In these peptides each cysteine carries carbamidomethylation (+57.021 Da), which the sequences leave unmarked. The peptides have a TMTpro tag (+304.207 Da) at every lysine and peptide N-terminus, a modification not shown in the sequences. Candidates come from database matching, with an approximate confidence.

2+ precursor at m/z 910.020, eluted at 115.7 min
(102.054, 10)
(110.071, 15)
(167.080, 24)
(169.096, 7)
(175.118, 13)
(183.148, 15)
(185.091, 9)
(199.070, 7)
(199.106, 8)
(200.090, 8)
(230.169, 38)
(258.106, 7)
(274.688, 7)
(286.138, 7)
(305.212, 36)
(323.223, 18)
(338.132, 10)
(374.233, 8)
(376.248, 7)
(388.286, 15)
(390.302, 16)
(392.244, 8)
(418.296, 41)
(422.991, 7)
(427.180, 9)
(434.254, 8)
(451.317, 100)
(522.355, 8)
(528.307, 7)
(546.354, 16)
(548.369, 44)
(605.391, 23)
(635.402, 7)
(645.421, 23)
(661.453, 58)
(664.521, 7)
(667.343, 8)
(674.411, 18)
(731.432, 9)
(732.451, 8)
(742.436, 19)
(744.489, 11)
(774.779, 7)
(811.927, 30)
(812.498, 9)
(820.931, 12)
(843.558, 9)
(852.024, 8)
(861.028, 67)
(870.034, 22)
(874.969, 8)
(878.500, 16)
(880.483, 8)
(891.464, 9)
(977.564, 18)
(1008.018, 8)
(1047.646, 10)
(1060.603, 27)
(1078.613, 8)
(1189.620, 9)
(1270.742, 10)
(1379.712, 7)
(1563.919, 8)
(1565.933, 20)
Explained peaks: y1 +K 451.317, y3 +PL 661.453, b1 +L 418.296, b2 +Q 546.354, b3 +Q 674.411, b4 +G 731.432, b5 +F 878.500, b6 +V 977.564, y4-98 744.489, y5-98 843.558, y7-98 1047.646, b7-98 1060.603, b9-98 1270.742, a1 390.302, precursor-98^2+ 861.028, cleaved tag 305.212
Call: LQQGFVT(+79.97)PLK
Conf.: 0.99
Modified residues: phosphorylation on T7 | Formula: C69[13C]14H138N15[15N]4O23P | Monoisotopic mass: 1818.0302 Da | Share of listed intensity explained: 44% | Bonds covered: 8 of 9 | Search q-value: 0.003 | Order not fixed by the main ion series: P8-L9

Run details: Recorded for this sample: fraction: 6. Protease for the digest: trypsin. Fragmentation technique: HCD.